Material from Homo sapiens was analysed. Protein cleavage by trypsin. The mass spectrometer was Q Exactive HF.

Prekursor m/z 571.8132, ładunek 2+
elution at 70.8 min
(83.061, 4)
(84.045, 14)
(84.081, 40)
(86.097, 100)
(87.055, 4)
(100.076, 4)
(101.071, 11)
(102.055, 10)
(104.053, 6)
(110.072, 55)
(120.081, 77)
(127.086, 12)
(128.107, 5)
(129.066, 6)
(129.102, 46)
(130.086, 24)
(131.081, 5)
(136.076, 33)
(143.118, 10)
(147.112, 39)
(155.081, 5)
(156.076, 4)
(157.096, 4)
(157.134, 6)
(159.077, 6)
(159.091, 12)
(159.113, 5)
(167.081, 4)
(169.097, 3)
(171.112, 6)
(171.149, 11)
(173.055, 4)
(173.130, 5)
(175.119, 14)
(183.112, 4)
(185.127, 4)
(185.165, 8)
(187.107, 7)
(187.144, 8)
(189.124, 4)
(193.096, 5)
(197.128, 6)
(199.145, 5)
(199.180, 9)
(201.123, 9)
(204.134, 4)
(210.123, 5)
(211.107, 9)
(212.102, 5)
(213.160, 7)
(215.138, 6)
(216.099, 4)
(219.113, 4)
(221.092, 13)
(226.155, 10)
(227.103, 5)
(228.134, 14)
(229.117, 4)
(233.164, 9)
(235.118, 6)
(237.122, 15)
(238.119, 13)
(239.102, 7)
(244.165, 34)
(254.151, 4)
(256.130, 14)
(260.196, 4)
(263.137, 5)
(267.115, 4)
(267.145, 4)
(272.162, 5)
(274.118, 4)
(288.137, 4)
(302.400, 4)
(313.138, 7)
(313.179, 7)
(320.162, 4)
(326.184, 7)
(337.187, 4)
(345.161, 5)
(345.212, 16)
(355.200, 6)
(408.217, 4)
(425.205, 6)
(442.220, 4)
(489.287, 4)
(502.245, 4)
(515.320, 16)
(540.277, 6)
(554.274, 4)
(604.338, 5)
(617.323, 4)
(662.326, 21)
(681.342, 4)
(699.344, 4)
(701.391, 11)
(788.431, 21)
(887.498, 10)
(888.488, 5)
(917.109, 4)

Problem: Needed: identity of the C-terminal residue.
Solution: K, lysine.

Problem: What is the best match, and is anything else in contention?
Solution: (+26.02)-QTVSWAVTPK (0.85)

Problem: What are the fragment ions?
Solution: 129.10 -> y1-H2O, 84.08 -> immonium K-NH3, 147.11 -> y1, 244.17 -> y2, 130.09 -> y1-NH3, 788.43 -> y7, 345.21 -> y3, 515.32 -> y5, 228.13 -> a2, 256.13 -> b2, 84.05 -> immonium Q-NH3, 238.12 -> b2-H2O, 159.09 -> immonium W, 127.09 -> a1, 701.39 -> y6, 101.07 -> immonium Q, 887.50 -> y8, 226.16 -> y2-H2O, 239.10 -> b2-NH3, 355.20 -> b3, 425.21 -> b4-NH3, 272.16 -> internal AVT, 155.08 -> b1, 337.19 -> b3-H2O, 699.34 -> b6, 681.34 -> b6-H2O, 254.15 -> internal AVT-H2O

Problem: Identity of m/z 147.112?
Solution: The peak at m/z 147.112 is assigned to y1, which represents the last residue (K), charge 1+.